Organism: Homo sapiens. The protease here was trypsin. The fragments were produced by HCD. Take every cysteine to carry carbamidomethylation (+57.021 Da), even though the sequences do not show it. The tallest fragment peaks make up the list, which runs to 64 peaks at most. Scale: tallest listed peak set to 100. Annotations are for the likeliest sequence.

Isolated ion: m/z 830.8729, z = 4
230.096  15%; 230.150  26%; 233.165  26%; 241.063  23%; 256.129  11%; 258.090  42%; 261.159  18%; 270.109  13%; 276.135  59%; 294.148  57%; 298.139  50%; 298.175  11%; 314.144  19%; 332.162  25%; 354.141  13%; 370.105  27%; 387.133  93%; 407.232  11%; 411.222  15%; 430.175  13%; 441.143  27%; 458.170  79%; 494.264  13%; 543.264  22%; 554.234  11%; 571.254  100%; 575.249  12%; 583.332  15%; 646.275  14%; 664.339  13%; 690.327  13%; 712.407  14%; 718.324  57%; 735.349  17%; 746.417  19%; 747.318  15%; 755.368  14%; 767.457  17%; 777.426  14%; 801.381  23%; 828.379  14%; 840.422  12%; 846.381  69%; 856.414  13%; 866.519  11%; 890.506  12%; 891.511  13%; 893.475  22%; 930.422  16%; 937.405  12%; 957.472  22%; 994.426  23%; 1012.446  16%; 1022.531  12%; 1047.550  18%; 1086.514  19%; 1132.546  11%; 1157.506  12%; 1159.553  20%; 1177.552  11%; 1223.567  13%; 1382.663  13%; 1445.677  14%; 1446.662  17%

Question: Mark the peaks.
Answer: 294.148 is y2 +M[+15.9949]K | 407.232 is y3 +I | 494.264 is y4 +S | 755.368 is y6 +FN | 957.472 is y8 +TT | 1086.514 is y9 +E | 1223.567 is y10 +H | 258.090 is b2 +CP | 387.133 is b3 +E | 458.170 is b4 +A | 571.254 is b5 +L | 718.324 is b6 +F | 846.381 is b7 +Q | 230.150 is y2-CH4SO | 276.135 is y2-H2O | 893.475 is y8-CH4SO | 828.379 is b7-H2O | 230.096 is a2 | 430.175 is a4 | 690.327 is a6 | 233.165 is internal LF-CO | 261.159 is internal LF | 298.139 is internal PEA | 411.222 is internal PEAL

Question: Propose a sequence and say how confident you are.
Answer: CPEALFQPCFLGMESCGIHETTFNSIM[+15.9949]K (99%)

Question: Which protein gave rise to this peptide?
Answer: POTE ankyrin domain family member J (POTEJ, P0CG39), residues 920 to 947; number of other genes with the same peptide: 3.

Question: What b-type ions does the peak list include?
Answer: b2, b3, b4, b5, b6 and b7.